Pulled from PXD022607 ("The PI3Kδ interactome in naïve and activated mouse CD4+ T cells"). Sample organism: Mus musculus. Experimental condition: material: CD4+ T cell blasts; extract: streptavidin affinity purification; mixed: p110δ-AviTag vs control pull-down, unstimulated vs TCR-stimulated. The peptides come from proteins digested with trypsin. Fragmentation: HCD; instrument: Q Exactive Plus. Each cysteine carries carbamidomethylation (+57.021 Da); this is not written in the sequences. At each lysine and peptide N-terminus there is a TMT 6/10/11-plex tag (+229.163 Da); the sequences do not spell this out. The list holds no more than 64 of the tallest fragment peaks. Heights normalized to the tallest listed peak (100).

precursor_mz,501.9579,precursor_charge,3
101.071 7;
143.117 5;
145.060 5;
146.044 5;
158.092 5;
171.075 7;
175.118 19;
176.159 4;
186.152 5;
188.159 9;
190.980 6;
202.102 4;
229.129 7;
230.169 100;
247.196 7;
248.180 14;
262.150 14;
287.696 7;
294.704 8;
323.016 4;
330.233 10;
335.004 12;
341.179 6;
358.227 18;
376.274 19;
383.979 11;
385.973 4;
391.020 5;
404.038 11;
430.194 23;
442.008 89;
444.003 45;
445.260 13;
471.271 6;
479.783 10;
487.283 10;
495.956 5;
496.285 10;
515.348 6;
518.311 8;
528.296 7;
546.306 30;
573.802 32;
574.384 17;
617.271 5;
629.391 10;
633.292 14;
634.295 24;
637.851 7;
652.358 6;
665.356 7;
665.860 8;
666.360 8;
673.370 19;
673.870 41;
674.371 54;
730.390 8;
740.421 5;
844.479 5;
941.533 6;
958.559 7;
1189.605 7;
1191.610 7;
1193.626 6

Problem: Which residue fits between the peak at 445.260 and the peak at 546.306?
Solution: Observed 101.046, residue mass 101.048, matched to threonine (T).

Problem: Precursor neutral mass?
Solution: Subtract 1.00728 from the m/z and multiply the result by 3: 1502.852 Da.

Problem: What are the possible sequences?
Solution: QSTPSQNRK
Confidence: very strong

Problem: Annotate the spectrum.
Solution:
y1 376.274
y6 958.559
y6++ 479.783
b1 358.227
b2 445.260
b3 546.306
b5 730.390
y2-NH3 515.348
y3-NH3 629.391
y5-NH3 844.479
y6-NH3 941.533
y6-NH3++ 471.271
b3-H2O 528.296
a1 330.233
a3 518.311
precursor-H2O+++ 495.956
precursor-NH3+++ 496.285
imm Q 101.071
intact tag 230.169

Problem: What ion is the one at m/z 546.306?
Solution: m/z 546.306 corresponds to b3, i.e. the first 3 residues (QST), charge 1+.

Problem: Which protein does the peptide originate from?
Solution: Ribosomal RNA processing protein 1 homolog A (Rrp1, P56183), residues 370 to 378.